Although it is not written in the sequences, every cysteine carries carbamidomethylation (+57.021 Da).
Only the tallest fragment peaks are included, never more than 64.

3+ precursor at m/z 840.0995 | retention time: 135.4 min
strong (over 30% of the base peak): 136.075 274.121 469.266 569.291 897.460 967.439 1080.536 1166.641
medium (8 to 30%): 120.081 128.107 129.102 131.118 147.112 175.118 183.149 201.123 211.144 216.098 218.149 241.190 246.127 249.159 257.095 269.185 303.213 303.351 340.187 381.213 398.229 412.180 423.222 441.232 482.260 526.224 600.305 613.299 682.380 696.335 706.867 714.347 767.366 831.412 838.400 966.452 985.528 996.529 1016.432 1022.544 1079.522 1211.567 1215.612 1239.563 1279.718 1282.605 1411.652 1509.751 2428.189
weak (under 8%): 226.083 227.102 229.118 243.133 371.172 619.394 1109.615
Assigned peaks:
- y1-H2O, 129.10
- Y immonium, 136.08
- y1, 147.11
- y2-NH3, 201.12
- y2, 218.15
- a2, 246.13
- b2, 274.12
- int PIE, 340.19
- b3, 371.17
- y3, 381.21
- int PEGQ, 412.18
- int PIET, 441.23
- y4, 482.26
- int PEGQN, 526.22
- y5, 569.29
- b5, 613.30
- y6, 682.38
- b6-H2O, 696.34
- b6, 714.35
- y8, 897.46
- y9, 996.53
- y10, 1109.62
- y11, 1166.64
- a11, 1211.57
- b11, 1239.56
- y12, 1279.72
ID: ICPIETPEGQNIGLVNTLSTYAK
Assignment confidence: confident
Could also be: none in contention
Molecular formula: C110H180N28O37S | Theoretical neutral mass: 2517.2785 Da | Error: -0.7 ppm | Backbone bonds with an ion: 15 of 22 | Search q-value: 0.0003 | Stretches of unproven order: I1-C2, I4-E5, P7-N11, N16-T17

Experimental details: Organism: Nautilia sp. PV-1. Cells lysed in Laemmli buffer with sonication and urea, SDS-PAGE gel bands trypsin-digested, peptides desalted on a precolumn and separated on a 75 µm nano column; label-free spectral counting on Q Exactive HF with nanoelectrospray. Sample details: strain: PV-1; material: cells; genome: NZ_CP026530. Proteins were cut into peptides with trypsin. Acquired on Q Exactive HF.